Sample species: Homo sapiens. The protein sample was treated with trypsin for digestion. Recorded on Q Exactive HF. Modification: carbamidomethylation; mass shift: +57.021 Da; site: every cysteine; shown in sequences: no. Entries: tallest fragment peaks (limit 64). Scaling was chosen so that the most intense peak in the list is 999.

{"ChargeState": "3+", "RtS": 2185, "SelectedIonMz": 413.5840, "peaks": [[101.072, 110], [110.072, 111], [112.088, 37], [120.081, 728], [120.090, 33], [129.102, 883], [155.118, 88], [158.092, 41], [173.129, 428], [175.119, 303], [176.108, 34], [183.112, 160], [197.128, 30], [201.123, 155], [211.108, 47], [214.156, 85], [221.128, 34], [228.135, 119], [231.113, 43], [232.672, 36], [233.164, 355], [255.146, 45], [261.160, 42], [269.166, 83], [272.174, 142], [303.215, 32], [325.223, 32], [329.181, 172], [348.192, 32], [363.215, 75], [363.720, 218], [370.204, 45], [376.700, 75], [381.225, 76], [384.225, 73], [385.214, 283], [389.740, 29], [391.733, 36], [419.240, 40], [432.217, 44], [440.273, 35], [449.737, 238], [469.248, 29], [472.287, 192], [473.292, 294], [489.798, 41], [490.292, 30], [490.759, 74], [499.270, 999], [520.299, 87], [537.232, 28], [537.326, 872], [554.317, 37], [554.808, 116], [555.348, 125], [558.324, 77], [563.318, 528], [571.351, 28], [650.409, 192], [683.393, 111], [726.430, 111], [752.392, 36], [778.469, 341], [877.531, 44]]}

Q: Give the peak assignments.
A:
175.12	y1 +R
303.22	y2 +K
440.27	y3 +H
537.33	y4 +P
269.17	y4^2
650.41	y5 +I
778.47	y6 +Q
389.74	y6^2
877.53	y7 +V
489.80	y8^2 +T
261.16	b2 +LF
158.09	y1-NH3
520.30	y4-NH3
381.23	y6-NH3^2
554.32	y9-H2O^2
233.16	a2
329.18	internal-TVQ
348.19	internal-FTV
363.22	internal-PHK
101.07	imm. Q
110.07	imm. H
112.09	imm. R-NH3
120.08	imm. F

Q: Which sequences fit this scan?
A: LFTVQIPHKR (very strong, 99%)

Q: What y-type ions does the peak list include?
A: y1, y2, y3, y4, y5, y6, y7 and y8.